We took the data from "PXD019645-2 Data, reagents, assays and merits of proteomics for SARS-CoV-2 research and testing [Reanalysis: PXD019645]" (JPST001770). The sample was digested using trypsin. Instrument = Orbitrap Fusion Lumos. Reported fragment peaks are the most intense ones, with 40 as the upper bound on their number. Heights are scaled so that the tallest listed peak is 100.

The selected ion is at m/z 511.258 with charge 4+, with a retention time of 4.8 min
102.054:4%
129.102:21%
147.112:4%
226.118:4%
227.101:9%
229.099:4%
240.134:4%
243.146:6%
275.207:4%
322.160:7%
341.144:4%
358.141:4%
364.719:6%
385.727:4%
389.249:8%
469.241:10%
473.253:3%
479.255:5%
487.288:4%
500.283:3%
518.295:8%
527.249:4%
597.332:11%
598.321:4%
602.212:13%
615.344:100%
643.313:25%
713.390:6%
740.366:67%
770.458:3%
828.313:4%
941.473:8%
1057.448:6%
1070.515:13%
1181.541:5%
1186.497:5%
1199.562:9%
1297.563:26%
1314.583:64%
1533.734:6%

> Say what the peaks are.
147.112 is y1 +K | 275.207 is y2 +K | 389.249 is y3 +N | 518.295 is y4 +E | 615.344 is y5 +P | 364.719 is y6(2+) +L | 487.288 is b4 | 941.473 is b8 | 1070.515 is b9 +E | 1199.562 is b10 +E | 1314.583 is b11 +D | 129.102 is y1-H2O | 500.283 is y4-H2O | 597.332 is y5-H2O | 598.321 is y5-NH3 | 240.134 is b2-H2O | 527.249 is b9-NH3(2+) | 1181.541 is b10-H2O | 1297.563 is b11-NH3 | 227.101 is internal PE | 229.099 is internal PM | 243.146 is internal NK | 341.144 is internal PEN | 358.141 is internal EPM | 469.241 is internal PENK | 602.212 is internal PMEED | 102.054 is imm E

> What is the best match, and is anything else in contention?
KETKPEPMEEDLPENKK (0.99)

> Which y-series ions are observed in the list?
y1, y2, y3, y4, y5 and y6.

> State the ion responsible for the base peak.
m/z 615.344 is labelled y5, which refers to the last 5 residues (PENKK), charge 1+.

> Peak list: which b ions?
b4, b8, b9, b10 and b11.